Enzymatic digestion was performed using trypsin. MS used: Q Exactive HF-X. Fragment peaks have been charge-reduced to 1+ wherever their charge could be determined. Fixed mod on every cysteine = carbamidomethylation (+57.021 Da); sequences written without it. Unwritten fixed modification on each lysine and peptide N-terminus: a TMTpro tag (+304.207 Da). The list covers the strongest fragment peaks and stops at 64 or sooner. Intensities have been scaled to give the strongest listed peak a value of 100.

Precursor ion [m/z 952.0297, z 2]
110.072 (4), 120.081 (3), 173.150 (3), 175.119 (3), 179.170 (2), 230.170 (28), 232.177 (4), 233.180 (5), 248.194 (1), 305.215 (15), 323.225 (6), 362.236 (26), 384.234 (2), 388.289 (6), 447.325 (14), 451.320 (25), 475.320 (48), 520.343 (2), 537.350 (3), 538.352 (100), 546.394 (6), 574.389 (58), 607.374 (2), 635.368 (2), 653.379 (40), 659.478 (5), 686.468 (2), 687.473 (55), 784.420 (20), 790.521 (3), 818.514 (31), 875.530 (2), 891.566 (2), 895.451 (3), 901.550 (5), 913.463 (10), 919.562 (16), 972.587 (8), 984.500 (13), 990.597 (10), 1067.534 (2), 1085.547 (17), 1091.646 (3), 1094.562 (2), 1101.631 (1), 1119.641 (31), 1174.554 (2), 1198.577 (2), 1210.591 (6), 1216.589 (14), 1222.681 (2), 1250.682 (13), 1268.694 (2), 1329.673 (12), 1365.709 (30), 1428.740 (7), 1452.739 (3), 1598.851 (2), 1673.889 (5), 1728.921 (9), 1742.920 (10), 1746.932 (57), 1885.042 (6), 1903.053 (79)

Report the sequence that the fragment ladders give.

For precursor m/z 952.0297 and charge 2+: neutral mass 1902.045 Da.

From a start of water plus a proton (19.018), the y ions read from the C-terminal end:
y1 451.320: +432.302 = K(+304.21)
y2 538.352: +87.032 = S
y3 653.379: +115.027 = a gap consistent with D
y4 784.420: +131.041 = M
y5 913.463: +129.043 = E
y6 984.500: +71.037 = A
y7 1085.547: +101.047 = T
y8 1216.589: +131.042 = M
y9 1329.673: +113.084 = L/I
y10 1428.740: +99.067 = V
Between the last y ion and the whole peptide (MH+): 474.31 = a gap (could be A + V, or G + L/I, after taking off the terminal +304.21, in either order)

From the N-terminus, the b series, with one proton (1.007) as its origin:
b1 362.236: +361.229 = G with the terminal +304.21
b2 475.320: +113.084 = L/I
b3 574.389: +99.069 = V
b4 687.473: +113.084 = L/I
b5 818.514: +131.041 = M
b6 919.562: +101.048 = T
b7 990.597: +71.035 = A
b8 1119.641: +129.044 = E
b9 1250.682: +131.041 = M
b10 1365.709: +115.027 = a gap consistent with D
b11 1452.739: +87.030 = S
What is left from the last b ion to MH+ less water: 432.30 = K(+304.21)

Sequence with mass gaps: GLVLMTAEM<115.027>SK. L is written for L/I.

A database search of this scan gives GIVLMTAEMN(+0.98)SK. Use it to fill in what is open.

115.027: N(+0.98), 115.027 by calculation
Whole peptide: calculated 1902.045 Da, measured 1902.045.

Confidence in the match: very high
Peak identities: 305.215 [cleaved tag] | 362.236 [b1] | 447.325 [a2] | 451.320 [y1] | 475.320 [b2] | 520.343 [y2-H2O] | 538.352 [y2] | 546.394 [a3] | 574.389 [b3] | 635.368 [y3-H2O] | 653.379 [y3] | 659.478 [a4] | 687.473 [b4] | 784.420 [y4] | 790.521 [a5] | 818.514 [b5] | 891.566 [a6] | 895.451 [y5-H2O] | 901.550 [b6-H2O] | 913.463 [y5] | 919.562 [b6] | 972.587 [b7-H2O] | 984.500 [y6] | 990.597 [b7] | 1067.534 [y7-H2O] | 1085.547 [y7] | 1091.646 [a8] | 1101.631 [b8-H2O] | 1119.641 [b8] | 1198.577 [y8-H2O] | 1216.589 [y8] | 1222.681 [a9] | 1250.682 [b9] | 1329.673 [y9] | 1365.709 [b10] | 1428.740 [y10] | 1452.739 [b11] | 1903.053 [prec]